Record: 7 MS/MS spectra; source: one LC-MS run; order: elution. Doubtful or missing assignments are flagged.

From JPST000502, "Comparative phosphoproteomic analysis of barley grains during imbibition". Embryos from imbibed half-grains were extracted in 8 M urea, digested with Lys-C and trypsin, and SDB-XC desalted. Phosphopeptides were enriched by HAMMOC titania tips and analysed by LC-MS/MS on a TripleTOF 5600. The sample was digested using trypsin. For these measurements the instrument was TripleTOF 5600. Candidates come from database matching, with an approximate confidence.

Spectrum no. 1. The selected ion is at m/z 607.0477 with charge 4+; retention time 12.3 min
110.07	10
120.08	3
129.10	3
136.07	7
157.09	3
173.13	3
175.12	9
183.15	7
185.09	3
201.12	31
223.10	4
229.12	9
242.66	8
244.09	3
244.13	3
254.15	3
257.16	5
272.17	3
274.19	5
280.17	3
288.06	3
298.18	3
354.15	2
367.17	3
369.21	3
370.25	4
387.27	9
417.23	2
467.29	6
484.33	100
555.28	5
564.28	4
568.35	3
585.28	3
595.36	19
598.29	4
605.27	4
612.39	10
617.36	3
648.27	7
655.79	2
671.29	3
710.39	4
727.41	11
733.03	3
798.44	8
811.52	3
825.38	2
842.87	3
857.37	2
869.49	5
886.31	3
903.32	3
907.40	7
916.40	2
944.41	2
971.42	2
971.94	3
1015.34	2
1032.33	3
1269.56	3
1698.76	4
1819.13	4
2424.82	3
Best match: DLSNGC[Glutathione]HVKPSLAADQPLVR
Estimated confidence: 0.75
Peak annotations: Imm-H = 110.07, y1 = 175.12, a2 = 201.12, b2 = 229.12, y4 2+ = 242.66, y2-NH3 = 257.16, y2 = 274.19, y5-NH3 2+ = 298.18, y3-NH3 = 370.25, y3 = 387.27, y4-NH3 = 467.29, y4 = 484.33, int PSLAAD = 555.28, y5-NH3 = 595.36, b15 3+ = 605.27, y5 = 612.39, y6-NH3 = 710.39, y6 = 727.41, y18 3+ = 733.03, y7 = 798.44, y8 = 869.49, b15 2+ = 907.40, b16 2+ = 971.42, b7-NH3 = 1015.34, b7 = 1032.33, b14 = 1698.76

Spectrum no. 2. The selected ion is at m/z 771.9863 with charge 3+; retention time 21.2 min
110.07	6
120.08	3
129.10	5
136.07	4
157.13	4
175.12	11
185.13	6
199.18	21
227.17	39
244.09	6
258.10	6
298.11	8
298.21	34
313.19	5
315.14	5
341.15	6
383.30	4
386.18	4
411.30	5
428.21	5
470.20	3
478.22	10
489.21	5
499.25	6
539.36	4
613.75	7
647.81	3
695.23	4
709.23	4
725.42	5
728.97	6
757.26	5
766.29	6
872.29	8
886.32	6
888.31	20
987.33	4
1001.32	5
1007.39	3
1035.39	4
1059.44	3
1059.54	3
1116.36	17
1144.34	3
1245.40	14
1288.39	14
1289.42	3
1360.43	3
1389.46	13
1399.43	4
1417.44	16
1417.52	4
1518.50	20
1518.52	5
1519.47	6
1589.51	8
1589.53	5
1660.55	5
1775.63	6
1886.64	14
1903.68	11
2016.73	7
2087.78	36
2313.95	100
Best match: LLALQDAATGDEDDC[Glutathione]TSDR
Estimated confidence: 0.90
Peak annotations: y1 = 175.12, a2 = 199.18, b2 = 227.17, int QD = 244.09, b3 = 298.21, int ALQ = 313.19, a4 = 383.30, b4 = 411.30, y4 = 478.22, b5 = 539.36, y10 2+ = 709.23, b7 = 725.42, y5 = 886.32, y14 2+ = 888.31, y6 = 1001.32, y17-H2O 2+ = 1035.39, y7 = 1116.36, y8 = 1245.40, y9 = 1360.43, y10-H2O = 1399.43, y10 = 1417.44, y11 = 1518.50, y12 = 1589.53, y13 = 1660.55, y14 = 1775.63, y15-NH3 = 1886.64, y15 = 1903.68, y16 = 2016.73, y17 = 2087.78, precursor = 2313.95

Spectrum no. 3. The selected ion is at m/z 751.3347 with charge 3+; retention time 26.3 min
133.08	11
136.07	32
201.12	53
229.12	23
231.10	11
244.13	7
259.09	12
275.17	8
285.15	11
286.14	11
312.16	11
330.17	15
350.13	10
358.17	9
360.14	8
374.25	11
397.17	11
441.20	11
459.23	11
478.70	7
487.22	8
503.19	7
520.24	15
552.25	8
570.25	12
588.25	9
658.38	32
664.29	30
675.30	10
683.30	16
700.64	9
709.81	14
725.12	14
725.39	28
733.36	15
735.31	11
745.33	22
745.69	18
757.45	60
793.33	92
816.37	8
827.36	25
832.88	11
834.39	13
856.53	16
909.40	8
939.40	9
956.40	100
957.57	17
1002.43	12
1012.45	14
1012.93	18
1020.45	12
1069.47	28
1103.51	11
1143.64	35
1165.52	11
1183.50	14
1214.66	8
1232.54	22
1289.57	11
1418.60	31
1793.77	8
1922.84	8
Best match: DLTEEFVGEYIYPC[Glutathione]LR
Estimated confidence: 0.85
Peak annotations: Imm-Y = 136.07, a2 = 201.12, b2 = 229.12, int TE = 231.10, int EE = 259.09, b3-H2O = 312.16, b3 = 330.17, int GEY = 350.13, int TEE = 360.14, y4 2+ = 397.17, b4-H2O = 441.20, y5 2+ = 478.70, b5-H2O = 570.25, b5 = 588.25, y14 3+ = 675.30, y9 2+ = 709.81, b6 = 735.31, precursor-H2O 3+ = 745.33, y4 = 793.33, b7-H2O = 816.37, y11 2+ = 832.88, b7 = 834.39, y5 = 956.40, b9-H2O = 1002.43, y14 2+ = 1012.45, b9 = 1020.45, y6 = 1069.47, b10-H2O = 1165.52, b10 = 1183.50, y7 = 1232.54, y9 = 1418.60, y12 = 1793.77, y13 = 1922.84

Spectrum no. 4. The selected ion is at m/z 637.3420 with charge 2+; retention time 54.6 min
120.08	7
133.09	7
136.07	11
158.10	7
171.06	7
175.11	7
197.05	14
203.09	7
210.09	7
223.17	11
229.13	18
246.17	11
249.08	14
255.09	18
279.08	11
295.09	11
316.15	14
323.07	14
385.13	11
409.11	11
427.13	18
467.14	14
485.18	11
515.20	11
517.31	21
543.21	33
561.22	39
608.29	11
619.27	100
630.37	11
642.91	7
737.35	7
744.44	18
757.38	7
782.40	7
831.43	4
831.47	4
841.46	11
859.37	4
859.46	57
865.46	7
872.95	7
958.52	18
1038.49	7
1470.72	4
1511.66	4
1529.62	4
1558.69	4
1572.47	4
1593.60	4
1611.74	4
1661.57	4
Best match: SDLVN[Deamidated]NLGTIAR
Estimated confidence: 0.60
Peak annotations: y2-NH3 = 229.13, b3 = 316.15, y5 = 517.31, y7 = 744.44, b7 = 757.38, y8-H2O = 841.46, y8 = 859.46, y9 = 958.52

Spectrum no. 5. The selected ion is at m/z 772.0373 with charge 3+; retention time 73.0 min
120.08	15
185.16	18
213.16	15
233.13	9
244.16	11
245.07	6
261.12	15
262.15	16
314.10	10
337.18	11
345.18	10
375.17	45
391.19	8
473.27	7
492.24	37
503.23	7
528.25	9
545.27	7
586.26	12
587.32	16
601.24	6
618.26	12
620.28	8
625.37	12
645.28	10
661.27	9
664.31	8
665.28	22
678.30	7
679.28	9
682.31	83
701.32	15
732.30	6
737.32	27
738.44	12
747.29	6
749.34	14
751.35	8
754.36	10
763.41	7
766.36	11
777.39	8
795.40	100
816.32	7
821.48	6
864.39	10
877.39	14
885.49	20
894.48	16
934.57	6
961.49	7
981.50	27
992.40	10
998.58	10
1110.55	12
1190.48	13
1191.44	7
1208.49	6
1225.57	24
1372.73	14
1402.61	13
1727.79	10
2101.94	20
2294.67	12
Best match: LVPYNPNYQDESVLW[Trp->Kynurenin]TESR
Estimated confidence: 0.90
Peak annotations: a2 = 185.16, b2 = 213.16, int PY-CO = 233.13, int PY = 261.12, y2 = 262.15, int PYN = 375.17, y3 = 391.19, b4 = 473.27, y4 = 492.24, int PYNPN = 586.26, b5 = 587.32, y5-H2O = 664.31, y5-NH3 = 665.28, y5 = 682.31, y17 3+ = 701.32, int PNYQDE = 747.29, precursor-NH3 3+ = 766.36, y6-H2O = 777.39, y6 = 795.40, y14 2+ = 864.39, y7 = 894.48, b8 = 961.49, y8 = 981.50, y9 = 1110.55, y10 = 1225.57, b12-H2O = 1402.61, y14 = 1727.79, y17 = 2101.94

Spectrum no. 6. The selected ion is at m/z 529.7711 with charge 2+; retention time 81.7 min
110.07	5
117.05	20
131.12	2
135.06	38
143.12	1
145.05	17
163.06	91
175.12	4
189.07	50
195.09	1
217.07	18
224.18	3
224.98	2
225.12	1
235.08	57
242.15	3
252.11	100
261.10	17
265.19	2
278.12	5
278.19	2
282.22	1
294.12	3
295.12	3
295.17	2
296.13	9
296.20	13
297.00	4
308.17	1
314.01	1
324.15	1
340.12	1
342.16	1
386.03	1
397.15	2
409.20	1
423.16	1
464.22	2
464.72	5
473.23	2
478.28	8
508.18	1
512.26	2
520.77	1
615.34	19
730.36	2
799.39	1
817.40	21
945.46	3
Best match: IQSDHGFVR
Estimated confidence: 0.90
Peak annotations: Imm-H = 110.07, y1 = 175.12, b2 = 242.15, y5 2+ = 308.17, y7 2+ = 409.20, y8-H2O 2+ = 464.22, y8-NH3 2+ = 464.72, y8 2+ = 473.23, y4 = 478.28, precursor-H2O 2+ = 520.77, y5 = 615.34, y6 = 730.36, y7-H2O = 799.39, y7 = 817.40, y8 = 945.46

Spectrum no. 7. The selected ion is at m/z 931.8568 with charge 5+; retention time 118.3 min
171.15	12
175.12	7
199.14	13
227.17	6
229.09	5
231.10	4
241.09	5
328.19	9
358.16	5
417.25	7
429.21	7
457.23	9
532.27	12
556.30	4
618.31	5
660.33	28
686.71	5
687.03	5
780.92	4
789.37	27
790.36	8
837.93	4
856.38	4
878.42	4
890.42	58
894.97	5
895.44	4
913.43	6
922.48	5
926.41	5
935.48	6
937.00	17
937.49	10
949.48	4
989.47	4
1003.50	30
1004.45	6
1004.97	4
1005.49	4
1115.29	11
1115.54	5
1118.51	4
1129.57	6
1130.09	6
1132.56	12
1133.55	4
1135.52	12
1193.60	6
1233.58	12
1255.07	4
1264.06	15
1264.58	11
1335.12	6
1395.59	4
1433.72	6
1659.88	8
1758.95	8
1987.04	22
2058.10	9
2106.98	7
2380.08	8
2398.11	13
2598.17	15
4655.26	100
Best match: VVEEVANAHGGRVDILVNNAAEQYVRPC[Glutathione]ITEITEQDLER
Estimated confidence: 0.85
Peak annotations: a2 = 171.15, y1 = 175.12, b2 = 199.14, int TE = 231.10, b3 = 328.19, int VEE = 358.16, y3 = 417.25, b4 = 457.23, y4 = 532.27, b5 = 556.30, y5 = 660.33, b20 3+ = 686.71, y6 = 789.37, y7 = 890.42, y13 2+ = 926.41, b26 3+ = 935.48, b18 2+ = 937.00, b9 = 949.48, b10-NH3 = 989.47, y8 = 1003.50, y14 2+ = 1004.45, y9-NH3 = 1115.54, b22 2+ = 1129.57, y9 = 1132.56, y16 2+ = 1135.52, b23 2+ = 1193.60, y10 = 1233.58, y18-H2O 2+ = 1255.07, y18 2+ = 1264.06, y20 2+ = 1335.12, b14 = 1433.72, b16 = 1659.88, b17 = 1758.95, b19 = 1987.04, b20 = 2058.10, y15 = 2106.98, y17-H2O = 2380.08, y17 = 2398.11, y19 = 2598.17, precursor = 4655.26